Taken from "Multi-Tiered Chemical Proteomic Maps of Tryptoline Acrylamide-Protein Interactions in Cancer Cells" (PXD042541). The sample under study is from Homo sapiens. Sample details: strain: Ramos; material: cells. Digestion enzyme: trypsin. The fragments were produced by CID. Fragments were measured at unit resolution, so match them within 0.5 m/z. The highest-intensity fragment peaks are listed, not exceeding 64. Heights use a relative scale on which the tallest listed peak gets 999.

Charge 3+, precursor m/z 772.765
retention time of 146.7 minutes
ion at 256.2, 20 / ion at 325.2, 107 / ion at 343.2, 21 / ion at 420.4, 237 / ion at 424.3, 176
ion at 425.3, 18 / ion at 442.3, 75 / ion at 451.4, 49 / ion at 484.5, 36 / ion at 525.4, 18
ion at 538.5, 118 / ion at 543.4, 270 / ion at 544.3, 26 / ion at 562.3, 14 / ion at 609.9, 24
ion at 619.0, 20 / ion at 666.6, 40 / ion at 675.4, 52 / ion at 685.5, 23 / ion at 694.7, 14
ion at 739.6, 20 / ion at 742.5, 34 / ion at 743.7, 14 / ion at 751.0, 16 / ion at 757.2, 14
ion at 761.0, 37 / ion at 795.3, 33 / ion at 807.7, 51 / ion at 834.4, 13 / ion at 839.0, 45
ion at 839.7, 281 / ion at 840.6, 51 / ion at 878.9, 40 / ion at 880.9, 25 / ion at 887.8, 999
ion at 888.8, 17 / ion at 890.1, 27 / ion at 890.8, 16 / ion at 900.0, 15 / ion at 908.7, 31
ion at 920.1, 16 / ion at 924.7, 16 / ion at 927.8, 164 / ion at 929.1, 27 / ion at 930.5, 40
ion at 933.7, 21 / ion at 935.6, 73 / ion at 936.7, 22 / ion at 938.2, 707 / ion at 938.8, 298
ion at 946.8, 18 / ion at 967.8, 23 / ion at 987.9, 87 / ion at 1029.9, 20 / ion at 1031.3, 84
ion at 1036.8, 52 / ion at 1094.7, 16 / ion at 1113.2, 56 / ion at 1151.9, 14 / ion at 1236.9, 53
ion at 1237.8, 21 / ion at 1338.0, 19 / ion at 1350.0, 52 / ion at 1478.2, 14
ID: (ac)-AAASVTPPGSLELLQPGFSK(tmtpro)
Estimated probability: 99%
Close rivals: none
Formula: C99[13C]7H171N23[15N]2O32 | Theoretical neutral mass: 2315.2698 Da | Bonds covered: 11 of 19 | From protein: TNF receptor-associated factor 2 (TRAF2, Q12933) | Position in protein: 2-21 | Protein's organism: Homo sapiens | Neutral mass: 2315.273 Da | Stretches of unproven order: A1-A3, P7-L13
Fragment matches:
ion at 256.2, 20 b3 / ion at 325.2, 107 b4-H2O / ion at 343.2, 21 b4 / ion at 420.4, 237 y5++ / ion at 424.3, 176 b5-H2O
ion at 425.3, 18 b5-H2O isotope / ion at 442.3, 75 b5 / ion at 451.4, 49 y1 / ion at 484.5, 36 y6++ / ion at 525.4, 18 ?
ion at 538.5, 118 y2 / ion at 543.4, 270 b6 / ion at 544.3, 26 b6 isotope / ion at 562.3, 14 ? / ion at 609.9, 24 ?
ion at 619.0, 20 b13++ / ion at 666.6, 40 b14-H2O++ / ion at 675.4, 52 b14++ / ion at 685.5, 23 y3 / ion at 694.7, 14 ?
ion at 739.6, 20 b15++ / ion at 742.5, 34 y4 / ion at 743.7, 14 ? / ion at 751.0, 16 ? / ion at 757.2, 14 ?
ion at 761.0, 37 ? / ion at 795.3, 33 ? / ion at 807.7, 51 b17-H2O++ / ion at 834.4, 13 ? / ion at 839.0, 45 ?
ion at 839.7, 281 y5 / ion at 840.6, 51 y5 isotope / ion at 878.9, 40 ? / ion at 880.9, 25 ? / ion at 887.8, 999 y14++
ion at 888.8, 17 ? / ion at 890.1, 27 b18++ / ion at 890.8, 16 ? / ion at 900.0, 15 ? / ion at 908.7, 31 ?
ion at 920.1, 16 ? / ion at 924.7, 16 ? / ion at 927.8, 164 ? / ion at 929.1, 27 ? / ion at 930.5, 40 ?
ion at 933.7, 21 b19++ / ion at 935.6, 73 ? / ion at 936.7, 22 ? / ion at 938.2, 707 y15++ / ion at 938.8, 298 ?
ion at 946.8, 18 ? / ion at 967.8, 23 y6 / ion at 987.9, 87 y16++ / ion at 1029.9, 20 ? / ion at 1031.3, 84 y17++
ion at 1036.8, 52 ? / ion at 1094.7, 16 ? / ion at 1113.2, 56 ? / ion at 1151.9, 14 ? / ion at 1236.9, 53 b13
ion at 1237.8, 21 b13 isotope / ion at 1338.0, 19 ? / ion at 1350.0, 52 b14 / ion at 1478.2, 14 ?